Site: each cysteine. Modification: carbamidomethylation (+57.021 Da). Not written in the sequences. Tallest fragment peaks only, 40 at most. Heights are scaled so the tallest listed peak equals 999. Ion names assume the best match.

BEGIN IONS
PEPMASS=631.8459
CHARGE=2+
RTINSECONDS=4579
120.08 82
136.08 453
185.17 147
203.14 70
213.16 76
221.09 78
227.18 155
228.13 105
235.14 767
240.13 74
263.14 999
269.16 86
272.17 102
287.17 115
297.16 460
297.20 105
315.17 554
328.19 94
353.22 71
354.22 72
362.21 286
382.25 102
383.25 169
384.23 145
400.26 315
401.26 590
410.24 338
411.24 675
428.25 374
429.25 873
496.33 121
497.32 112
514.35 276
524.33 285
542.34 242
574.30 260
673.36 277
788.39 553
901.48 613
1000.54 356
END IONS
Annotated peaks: 136.08 imm. Y, 185.17 internal VI-28, 213.16 internal VI, 235.14 a2, 263.14 b2, 272.17 y2, 328.19 internal VID, 362.21 b3, 574.30 y5, 673.36 y6, 788.39 y7, 901.48 y8, 1000.54 y9
Candidate peptides: {"VYVIDVSTNPR": "99%"}
Chemical formula: C56H91N15O18
Precursor mass error: +8.4 ppm
Explained intensity: 43%
Bonds covered: 6 of 10
Protein match: Methanethiol oxidase (NEMVEDRAFT_v1g105540, A7S5L3)
Protein's organism: Nematostella vectensis
Order not shown by the fragments: V1-Y2, S7-N9, P10-R11

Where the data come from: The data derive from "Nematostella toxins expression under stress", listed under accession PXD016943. Sample: Nematostella vectensis. Experimental condition: material: whole polyps (3 females pooled); strain: North Carolina population; treatment: control (20 °C, normal conditions). Peptides were generated by digestion with trypsin. Fragmentation was carried out by HCD, with Q Exactive as the instrument.